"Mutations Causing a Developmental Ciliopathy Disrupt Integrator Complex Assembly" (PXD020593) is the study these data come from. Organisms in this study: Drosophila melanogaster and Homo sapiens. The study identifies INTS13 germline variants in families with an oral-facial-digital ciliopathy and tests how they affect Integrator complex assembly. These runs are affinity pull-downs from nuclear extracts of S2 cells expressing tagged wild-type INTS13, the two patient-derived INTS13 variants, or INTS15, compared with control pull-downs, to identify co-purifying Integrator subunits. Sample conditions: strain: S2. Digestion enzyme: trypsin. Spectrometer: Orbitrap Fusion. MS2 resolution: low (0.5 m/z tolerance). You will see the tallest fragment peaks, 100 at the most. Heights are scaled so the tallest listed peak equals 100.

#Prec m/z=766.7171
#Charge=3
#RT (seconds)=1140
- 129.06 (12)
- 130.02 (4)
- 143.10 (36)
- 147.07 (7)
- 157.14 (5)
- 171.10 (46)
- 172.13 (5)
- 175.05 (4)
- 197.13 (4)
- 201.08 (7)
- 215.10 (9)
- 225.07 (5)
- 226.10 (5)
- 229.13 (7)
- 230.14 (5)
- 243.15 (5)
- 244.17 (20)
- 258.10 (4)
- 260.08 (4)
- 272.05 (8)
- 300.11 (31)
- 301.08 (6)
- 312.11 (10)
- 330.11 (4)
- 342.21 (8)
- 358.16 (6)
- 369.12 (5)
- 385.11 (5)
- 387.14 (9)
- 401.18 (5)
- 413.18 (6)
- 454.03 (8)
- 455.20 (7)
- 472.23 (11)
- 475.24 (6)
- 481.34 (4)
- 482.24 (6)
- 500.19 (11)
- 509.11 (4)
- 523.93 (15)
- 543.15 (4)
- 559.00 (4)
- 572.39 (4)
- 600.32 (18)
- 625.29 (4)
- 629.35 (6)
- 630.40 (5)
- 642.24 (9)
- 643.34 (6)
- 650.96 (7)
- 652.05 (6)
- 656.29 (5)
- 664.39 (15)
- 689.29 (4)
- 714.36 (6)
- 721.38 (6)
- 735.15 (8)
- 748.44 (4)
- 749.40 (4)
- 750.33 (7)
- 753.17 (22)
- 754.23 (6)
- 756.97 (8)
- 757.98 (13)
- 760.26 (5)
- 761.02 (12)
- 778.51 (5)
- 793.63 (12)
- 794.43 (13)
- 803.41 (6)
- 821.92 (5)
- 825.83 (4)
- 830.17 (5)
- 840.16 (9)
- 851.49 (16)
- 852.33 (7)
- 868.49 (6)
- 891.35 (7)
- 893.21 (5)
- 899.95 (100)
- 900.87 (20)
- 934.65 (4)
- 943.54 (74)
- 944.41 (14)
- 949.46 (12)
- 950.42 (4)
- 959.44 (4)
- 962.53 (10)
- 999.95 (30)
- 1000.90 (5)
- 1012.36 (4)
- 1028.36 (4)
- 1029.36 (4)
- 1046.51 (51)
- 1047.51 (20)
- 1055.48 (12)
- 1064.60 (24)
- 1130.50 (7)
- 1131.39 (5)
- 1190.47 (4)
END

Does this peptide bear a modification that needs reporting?
None to report.

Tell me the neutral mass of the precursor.
Taking the proton mass 1.00728 off the m/z and then multiplying by 3 gives 2297.129 Da.

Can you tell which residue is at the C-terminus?
K (lysine).

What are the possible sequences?
AVELSPDSGDGSHPPPIVANNPK
Assignment confidence: confident, 99%
Next best: none close

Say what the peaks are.
y18 2+ 899.95
y19 2+ 943.54
y10 1046.51
b2 171.10
a2 143.10
b3 300.11
y20 2+ 999.95
y21 2+ 1064.60
y2 244.17
y10 M+1 1047.51
y18 3+ 600.32
y17 2+ 851.49
y13 2+ 664.39
p-H2O 3+ 761.02
y21-H2O 2+ 1055.48
y1-H2O 129.06
y9 949.46
y4 472.23
b5 500.19
y6 642.24
y15 2+ 750.33
y1 147.07
b5-H2O 482.24
b4 413.18
y3 358.16
y2-H2O 226.10
b11 1028.36
y6-NH3 625.29
y9 M+1 950.42

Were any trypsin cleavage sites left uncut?
None were missed.

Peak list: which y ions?
y1, y2, y3, y4, y6, y9, y10, y13, y15, y17, y18, y19, y20 and y21.

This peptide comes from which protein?
Transcription initiation factor IIA subunit 1 (TfIIA-L, P52654, Drosophila melanogaster), residues 53 to 75; number of other genes with the same peptide: 1.